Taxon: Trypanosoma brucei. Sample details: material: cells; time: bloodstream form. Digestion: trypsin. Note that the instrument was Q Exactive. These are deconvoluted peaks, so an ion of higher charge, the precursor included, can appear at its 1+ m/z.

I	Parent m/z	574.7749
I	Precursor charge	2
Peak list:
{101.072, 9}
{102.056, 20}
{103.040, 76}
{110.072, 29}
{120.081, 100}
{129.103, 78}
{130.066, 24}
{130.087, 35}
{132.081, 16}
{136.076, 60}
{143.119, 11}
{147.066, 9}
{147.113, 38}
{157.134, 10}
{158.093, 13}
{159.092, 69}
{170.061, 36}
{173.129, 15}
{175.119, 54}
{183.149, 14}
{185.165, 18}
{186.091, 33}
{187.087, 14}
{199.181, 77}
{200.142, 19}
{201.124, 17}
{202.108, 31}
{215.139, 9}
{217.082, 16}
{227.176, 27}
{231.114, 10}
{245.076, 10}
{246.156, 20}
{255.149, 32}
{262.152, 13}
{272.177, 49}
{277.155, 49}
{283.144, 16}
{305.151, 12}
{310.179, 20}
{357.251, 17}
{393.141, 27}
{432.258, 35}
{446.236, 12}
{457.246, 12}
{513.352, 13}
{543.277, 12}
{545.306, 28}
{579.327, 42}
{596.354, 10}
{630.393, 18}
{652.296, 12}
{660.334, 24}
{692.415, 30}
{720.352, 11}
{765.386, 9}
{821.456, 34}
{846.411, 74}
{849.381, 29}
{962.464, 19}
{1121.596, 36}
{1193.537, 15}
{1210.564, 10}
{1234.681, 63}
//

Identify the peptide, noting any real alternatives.
WINDYFYK (firm, 99%)

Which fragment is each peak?
120.081 (Imm-F), 129.103 (y1-H2O), 159.092 (Imm-W), 136.076 (Imm-Y), 272.177 (a2), 147.113 (y1), 130.087 (y1-NH3), 849.381 (y6), 393.141 (int NDY), 310.179 (y2), 962.464 (y7), 457.246 (y3)

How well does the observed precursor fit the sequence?
Calculation gives m/z 574.7742, hence an error of +1.2 ppm.

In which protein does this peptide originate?
Cytoplasmic dynein 2 heavy chain 1 (Tb04.5D20.720, D6XEZ2), residues 2112 to 2119 (not unique: other genes encoding it, 1).